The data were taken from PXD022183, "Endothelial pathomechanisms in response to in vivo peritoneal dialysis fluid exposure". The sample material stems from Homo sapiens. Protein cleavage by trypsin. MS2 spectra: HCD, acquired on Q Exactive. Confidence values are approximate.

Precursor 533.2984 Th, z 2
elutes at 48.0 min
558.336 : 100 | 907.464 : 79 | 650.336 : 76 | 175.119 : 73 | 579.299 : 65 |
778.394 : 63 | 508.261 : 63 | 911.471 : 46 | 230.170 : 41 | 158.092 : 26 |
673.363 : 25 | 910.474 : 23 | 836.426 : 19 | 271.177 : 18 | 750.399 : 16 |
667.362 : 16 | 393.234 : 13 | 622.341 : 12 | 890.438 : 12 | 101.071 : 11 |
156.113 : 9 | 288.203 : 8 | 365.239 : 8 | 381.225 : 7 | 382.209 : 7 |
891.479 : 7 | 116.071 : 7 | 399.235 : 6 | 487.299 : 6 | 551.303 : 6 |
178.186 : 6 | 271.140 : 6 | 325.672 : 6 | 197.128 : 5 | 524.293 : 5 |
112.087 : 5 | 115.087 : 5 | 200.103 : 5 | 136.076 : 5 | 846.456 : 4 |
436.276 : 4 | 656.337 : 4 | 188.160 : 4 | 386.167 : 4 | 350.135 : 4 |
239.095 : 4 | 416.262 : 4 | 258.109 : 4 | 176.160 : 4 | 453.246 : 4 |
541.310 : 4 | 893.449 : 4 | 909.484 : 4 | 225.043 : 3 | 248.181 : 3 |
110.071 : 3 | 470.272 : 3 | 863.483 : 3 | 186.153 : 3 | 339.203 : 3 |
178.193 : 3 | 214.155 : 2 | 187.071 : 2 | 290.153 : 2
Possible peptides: {"[TMT6plex]-YDAAQLR": "99%"}
Modifications: a TMT 6/10/11-plex tag on the N-terminus
Formula: C44[13C]4H77N12[15N]O14
Error: +0.5 ppm
Cleavages seen: 6 of 6
Taxon: Homo sapiens
Precursor neutral mass: 1064.582 Da
Peaks accounted for:
175.119,y1+ +R
288.203,y2+ +L
416.262,y3+ +Q
487.299,y4+ +A
558.336,y5+ +A
673.363,y6+ +D
393.234,b1+ +[TMT6plex]-Y
508.261,b2+ +D
579.299,b3+ +A
650.336,b4+ +A
778.394,b5+ +Q
891.479,b6+ +L
158.092,y1-NH3+
271.177,y2-NH3+
399.235,y3-NH3+
470.272,y4-NH3+
541.310,y5-NH3+
656.337,y6-NH3+
365.239,a1+
551.303,a3+
622.341,a4+
750.399,a5+
863.483,a6+
524.293,p-H2O++
187.071,internal-DA
200.103,internal-AQ
258.109,internal-DAA
271.140,internal-AAQ
386.167,internal-DAAQ
101.071,imm(Q)
112.087,imm(R-NH3)
136.076,imm(Y)
230.170,tag ion